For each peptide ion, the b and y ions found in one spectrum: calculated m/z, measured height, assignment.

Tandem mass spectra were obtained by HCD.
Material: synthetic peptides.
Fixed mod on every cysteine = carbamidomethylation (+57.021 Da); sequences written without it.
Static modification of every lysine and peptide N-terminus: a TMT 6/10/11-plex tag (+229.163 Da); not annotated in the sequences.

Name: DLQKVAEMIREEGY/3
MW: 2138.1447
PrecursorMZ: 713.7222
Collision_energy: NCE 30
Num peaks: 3
557.36 100 b6++
621.88 100 b7++
897.98 100 y13++

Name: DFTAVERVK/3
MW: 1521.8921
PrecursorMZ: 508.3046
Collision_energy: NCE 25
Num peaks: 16
238.18 5 y2++
316.23 100 y3++
345.20 30 b1
376.28 81 y1
430.28 3 y5++
465.80 6 y6++
475.34 65 y2
492.27 6 b2
516.32 7 y7++
524.78 64 b7++
574.32 29 b8++
589.86 64 y8++
593.31 17 b3
664.35 74 b4
763.42 42 b5
892.46 37 b6

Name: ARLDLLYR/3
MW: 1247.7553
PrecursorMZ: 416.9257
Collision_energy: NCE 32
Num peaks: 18
175.12 29 y1
226.14 1 y3++
229.16 14 b2++
285.70 1 b3++
301.21 3 b1
338.18 22 y2
343.21 100 b4++
399.76 20 b5++
451.27 30 y3
456.30 28 b6++
457.31 3 b2
537.83 12 b7++
564.35 47 y4
679.38 12 y5
685.42 2 b4
792.46 5 y6
798.50 2 b5
911.59 3 b6

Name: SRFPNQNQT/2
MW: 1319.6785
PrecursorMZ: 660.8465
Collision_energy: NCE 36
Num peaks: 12
120.07 17 y1
248.12 17 y2
416.24 19 b5++
473.30 55 b2
480.27 31 b6++
537.29 100 b7++
601.32 83 b8++
620.37 26 b3
701.32 71 y6
831.47 40 b5
959.53 31 b6
1073.57 60 b7

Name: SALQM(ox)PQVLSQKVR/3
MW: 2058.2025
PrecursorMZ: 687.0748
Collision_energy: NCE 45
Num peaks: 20
175.12 29 y1
274.19 5 y2
317.20 32 b1
380.26 2 y4++
388.24 77 b2
423.77 2 y5++
480.31 4 y6++
501.32 88 b3
529.85 3 y7++
593.88 2 y8++
629.38 100 b4
631.45 3 y3
642.40 17 y9++
759.50 4 y4
776.42 10 b5
846.54 24 y5
959.62 30 y6
1058.69 17 y7
1186.75 7 y8
1283.80 29 y9

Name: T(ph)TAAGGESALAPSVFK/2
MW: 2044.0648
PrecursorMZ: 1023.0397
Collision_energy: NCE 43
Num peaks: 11
376.28 100 y1
411.18 14 b1
512.23 4 b2
523.34 75 y2
583.27 9 b3
622.41 21 y3
654.31 9 b4
709.44 11 y4
806.50 93 y5
877.53 27 y6
990.62 4 y7

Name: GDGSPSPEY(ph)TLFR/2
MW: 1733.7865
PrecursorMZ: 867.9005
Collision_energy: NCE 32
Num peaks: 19
175.12 48 y1
287.19 11 b1
322.19 16 y2
402.22 100 b2
435.27 6 y3
459.24 15 b3
546.27 60 b4
643.32 9 b5
730.36 46 b6
779.35 14 y5
956.45 16 b8
1005.44 16 y7
1092.48 11 y8
1189.53 41 y9
1199.48 5 b9
1276.56 6 y10
1333.58 41 y11
1413.61 10 b11
1560.68 13 b12

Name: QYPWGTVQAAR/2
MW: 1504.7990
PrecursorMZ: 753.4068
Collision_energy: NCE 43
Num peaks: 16
175.12 46 y1
246.16 6 y2
317.19 8 y3
358.23 100 b1
445.25 6 y4
521.29 49 b2
544.32 7 y5
618.34 3 b3
645.37 3 y6
702.39 12 y7
804.42 5 b4
861.45 7 b5
888.47 6 y8
962.49 6 b6
985.52 18 y9
1148.58 5 y10

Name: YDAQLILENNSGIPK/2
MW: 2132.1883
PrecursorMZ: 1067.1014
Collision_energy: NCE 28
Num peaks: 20
376.28 3 y1
393.23 4 b1
473.33 100 y2
508.26 16 b2
579.30 4 b3
586.41 2 y3
643.43 4 y4
707.36 9 b4
730.47 3 y5
820.44 11 b5
844.51 3 y6
933.52 13 b6
958.55 4 y7
1046.61 6 b7
1087.59 4 y8
1175.65 4 b8
1200.68 5 y9
1289.69 1 b9
1313.76 1 y10
1660.87 2 b13

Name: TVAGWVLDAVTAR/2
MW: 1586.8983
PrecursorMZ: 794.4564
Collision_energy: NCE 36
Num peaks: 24
175.12 31 y1
246.16 5 y2
331.22 43 b1
347.20 6 y3
373.21 2 y7++
422.75 3 y8++
430.29 37 b2
446.27 4 y4
501.32 28 b3
517.31 100 y5
558.34 20 b4
632.34 6 y6
744.42 37 b5
745.42 16 y7
843.49 25 b6
844.49 17 y8
956.58 7 b7
1030.57 6 y9
1071.60 26 b8
1087.59 16 y10
1142.64 8 b9
1158.63 18 y11
1241.71 4 b10
1257.69 14 y12

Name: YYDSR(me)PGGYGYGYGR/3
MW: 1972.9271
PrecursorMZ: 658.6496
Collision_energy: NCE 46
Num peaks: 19
175.12 96 y1
232.14 15 y2
393.23 84 b1
395.20 8 y3
452.23 27 y4
464.74 3 b5++
523.74 6 y10++
556.30 36 b2
570.29 3 b8++
615.29 11 y5
652.31 30 y12++
671.32 100 b3
672.31 36 y6
680.33 16 b10++
758.36 13 b4
835.37 10 y7
892.39 13 y8
949.42 29 y9
1046.47 43 y10

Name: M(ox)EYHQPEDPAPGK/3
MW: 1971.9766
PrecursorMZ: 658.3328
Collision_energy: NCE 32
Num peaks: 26
265.68 21 y3++
301.20 2 y4++
349.72 6 y5++
376.28 7 y1
403.69 18 b4++
407.24 2 y6++
433.30 6 y2
467.72 50 b5++
506.25 6 b2
520.28 23 y8++
530.35 100 y3
580.77 10 b7++
584.31 1 y9++
601.39 13 y4
638.28 54 b8++
669.31 10 b3
686.81 6 b9++
698.44 97 y5
722.32 8 b10++
734.38 1 y11++
806.37 26 b4
813.47 13 y6
934.43 34 b5
942.51 4 y7
1039.56 28 y8
1275.55 4 b8

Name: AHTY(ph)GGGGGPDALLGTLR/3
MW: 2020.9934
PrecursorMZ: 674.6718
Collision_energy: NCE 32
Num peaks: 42
175.12 9 y1
219.64 2 b2++
270.16 8 b3++
288.20 4 y2
301.21 5 b1
389.25 5 y3
391.68 26 b4++
420.19 18 b5++
438.27 22 b2
446.27 55 y4
448.70 23 b6++
477.21 30 b7++
478.28 28 y9++
505.72 40 b8++
506.79 4 y10++
534.23 49 b9++
539.31 8 b3
559.36 57 y5
563.81 1 y12++
582.76 2 b10++
620.84 1 y14++
640.27 100 b11++
672.44 36 y6
675.79 38 b12++
732.33 8 b13++
743.48 26 y7
782.34 4 b4
788.87 1 b14++
792.87 1 y16++
839.37 3 b5
858.50 15 y8
896.39 5 b6
953.41 5 b7
955.56 21 y9
1010.43 9 b8
1012.58 9 y10
1067.45 18 b9
1069.60 8 y11
1126.62 5 y12
1183.64 4 y13
1240.66 10 y14
1483.69 2 y15

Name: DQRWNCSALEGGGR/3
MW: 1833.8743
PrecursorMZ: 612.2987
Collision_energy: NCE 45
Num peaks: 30
175.12 90 y1
232.14 7 y2
289.16 11 y3
315.18 15 b3++
345.20 94 b1
346.18 100 y4
408.22 3 b4++
465.24 9 b5++
473.26 27 b2
475.23 45 y5
545.26 16 b6++
588.31 36 y6
588.77 39 b7++
624.29 31 b8++
629.36 4 b3
659.35 38 y7
680.84 8 b9++
681.82 3 y12++
745.36 9 b10++
745.85 31 y13++
746.38 51 y8
773.87 5 b11++
815.44 6 b4
830.89 6 b13++
906.41 30 y9
929.48 5 b5
1020.45 25 y10
1176.54 6 b7
1206.53 27 y11
1247.58 5 b8